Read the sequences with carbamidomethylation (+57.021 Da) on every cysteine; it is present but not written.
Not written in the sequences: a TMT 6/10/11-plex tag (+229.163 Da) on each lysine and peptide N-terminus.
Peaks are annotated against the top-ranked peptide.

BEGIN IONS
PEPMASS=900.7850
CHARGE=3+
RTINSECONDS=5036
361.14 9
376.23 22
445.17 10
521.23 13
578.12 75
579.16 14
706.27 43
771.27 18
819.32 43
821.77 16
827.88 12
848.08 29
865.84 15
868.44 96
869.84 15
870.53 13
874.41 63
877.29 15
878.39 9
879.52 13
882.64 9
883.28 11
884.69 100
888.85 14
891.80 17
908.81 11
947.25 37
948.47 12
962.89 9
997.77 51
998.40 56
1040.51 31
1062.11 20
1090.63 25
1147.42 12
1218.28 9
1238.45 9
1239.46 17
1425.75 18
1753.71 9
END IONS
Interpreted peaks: y2 +WR = 361.14, y3 +C = 521.23, y4 +G = 578.12, y5 +Q = 706.27, y6 +L = 819.32, y7 +Q = 947.25, y9 +TV = 1147.42, y15++ = 908.81, b3 +GAS = 445.17, b7 = 771.27, b8 +L = 884.69, b12 = 1238.45, b15++ +WET = 827.88, b16 +V = 1753.71, b16++ = 877.29, b18++ +QL = 998.40, b19++ +Q = 1062.11, b20++ +G = 1090.63, b16-H2O++ = 868.44, y4 M+1 = 579.16
Proposed peptide: GASPGTALPAGEWETVQLQGCWR, 99%
Modifications: only the fixed ones; Elemental formula: C116[13C]4H183N32[15N]O36S; Protein match: Calpain-10 (Capn10, Q9ESK3); Order not fixed by the main ion series: G1-S3, P4-A7, P9-E12, W13-E14, W22-R23

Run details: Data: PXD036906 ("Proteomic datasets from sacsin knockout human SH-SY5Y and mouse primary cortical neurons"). Sample: Mus musculus. Proteolytic enzyme: trypsin. Tandem mass spectra were obtained by CID. Fragment tolerance: 0.5 m/z.